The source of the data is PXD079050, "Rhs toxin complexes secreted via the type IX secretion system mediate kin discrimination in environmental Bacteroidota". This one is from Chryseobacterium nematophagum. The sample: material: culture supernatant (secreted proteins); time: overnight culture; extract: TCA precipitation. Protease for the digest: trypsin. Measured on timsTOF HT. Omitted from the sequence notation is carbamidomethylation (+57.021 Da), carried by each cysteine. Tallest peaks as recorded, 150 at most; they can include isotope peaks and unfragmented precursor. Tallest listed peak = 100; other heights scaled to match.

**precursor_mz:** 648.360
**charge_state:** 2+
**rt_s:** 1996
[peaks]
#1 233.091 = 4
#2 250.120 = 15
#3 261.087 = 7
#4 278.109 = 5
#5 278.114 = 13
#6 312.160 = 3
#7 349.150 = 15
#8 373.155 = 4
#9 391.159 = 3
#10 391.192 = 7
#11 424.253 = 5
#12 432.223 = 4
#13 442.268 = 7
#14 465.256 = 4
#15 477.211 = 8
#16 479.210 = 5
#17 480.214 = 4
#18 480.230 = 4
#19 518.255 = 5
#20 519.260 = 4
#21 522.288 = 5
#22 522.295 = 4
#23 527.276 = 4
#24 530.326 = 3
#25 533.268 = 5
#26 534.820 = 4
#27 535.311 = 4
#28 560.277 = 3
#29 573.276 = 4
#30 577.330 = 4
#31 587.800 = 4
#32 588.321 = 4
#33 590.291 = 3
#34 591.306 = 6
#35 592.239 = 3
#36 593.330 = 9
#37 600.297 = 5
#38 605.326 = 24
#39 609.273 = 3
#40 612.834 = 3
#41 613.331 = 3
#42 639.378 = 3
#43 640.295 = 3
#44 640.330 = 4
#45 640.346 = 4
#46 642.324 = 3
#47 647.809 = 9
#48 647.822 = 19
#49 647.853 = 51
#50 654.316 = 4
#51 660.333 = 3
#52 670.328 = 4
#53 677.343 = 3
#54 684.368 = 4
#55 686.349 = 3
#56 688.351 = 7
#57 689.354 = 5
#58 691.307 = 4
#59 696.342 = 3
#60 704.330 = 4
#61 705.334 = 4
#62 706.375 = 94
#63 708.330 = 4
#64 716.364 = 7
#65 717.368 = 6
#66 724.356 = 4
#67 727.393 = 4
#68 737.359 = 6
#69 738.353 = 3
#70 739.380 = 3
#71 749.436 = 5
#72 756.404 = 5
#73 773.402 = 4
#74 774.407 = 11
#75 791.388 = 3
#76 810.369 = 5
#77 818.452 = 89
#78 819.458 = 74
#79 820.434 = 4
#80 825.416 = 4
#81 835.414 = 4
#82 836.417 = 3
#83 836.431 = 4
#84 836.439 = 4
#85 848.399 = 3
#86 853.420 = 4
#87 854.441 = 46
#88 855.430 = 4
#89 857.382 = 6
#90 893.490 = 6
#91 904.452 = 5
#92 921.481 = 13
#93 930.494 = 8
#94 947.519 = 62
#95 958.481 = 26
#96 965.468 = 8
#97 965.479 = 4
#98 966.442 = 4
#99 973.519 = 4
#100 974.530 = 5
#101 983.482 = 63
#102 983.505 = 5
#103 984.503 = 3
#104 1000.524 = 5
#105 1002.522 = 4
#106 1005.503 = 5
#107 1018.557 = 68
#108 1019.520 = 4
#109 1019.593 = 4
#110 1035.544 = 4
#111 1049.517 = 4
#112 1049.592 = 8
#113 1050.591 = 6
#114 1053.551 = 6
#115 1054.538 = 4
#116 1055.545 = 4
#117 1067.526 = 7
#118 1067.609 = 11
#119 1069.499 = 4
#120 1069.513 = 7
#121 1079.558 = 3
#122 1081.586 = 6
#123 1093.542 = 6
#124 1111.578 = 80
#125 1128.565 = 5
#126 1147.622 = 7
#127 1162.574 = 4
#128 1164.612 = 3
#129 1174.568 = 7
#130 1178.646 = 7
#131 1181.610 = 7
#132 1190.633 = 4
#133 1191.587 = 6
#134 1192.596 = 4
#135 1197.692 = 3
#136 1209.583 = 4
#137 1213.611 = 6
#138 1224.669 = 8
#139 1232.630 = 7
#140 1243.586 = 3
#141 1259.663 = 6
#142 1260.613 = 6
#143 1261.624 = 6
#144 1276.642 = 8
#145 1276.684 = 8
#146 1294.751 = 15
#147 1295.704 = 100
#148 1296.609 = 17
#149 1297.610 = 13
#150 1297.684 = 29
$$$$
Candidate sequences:
- ALKEFNAFVEK [99%]
Mods: none
Molecular formula: C61H94N14O17
Theoretical neutral mass: 1294.6921 Da
Observed mass: 1294.705 Da
Order not fixed by the main ion series: F5-N6, V9-K11
Peak annotations: {"391.159": "internal EFN", "424.253": "b4-H2O+", "432.223": "internal NAFV", "442.268": "b4+", "519.260": "internal KEFN", "522.288": "y4+", "593.330": "y5+", "612.834": "y10++", "613.331": "y10++ isotope", "686.349": "b6-NH3+", "756.404": "b7-H2O+", "774.407": "b7+", "836.431": "y7-H2O+", "854.441": "y7+", "893.490": "a8+", "904.452": "b8-NH3+", "921.481": "b8+", "965.468": "y8-H2O+", "966.442": "y8-NH3+", "983.482": "y8+", "1111.578": "y9+", "1224.669": "y10+", "1295.704": "prec+"}
Apparently also in the isolation window: NYAQITTLTDR (2+, m/z 648.34): b2+ 278.114, b3+ 349.150, y3+ 391.192, b4+ 477.211, b5+ 590.291, y5+ 605.326, y6+ 706.375, y7+ 819.458, y8+ 947.519, y9+ 1018.557, y10+ 1181.610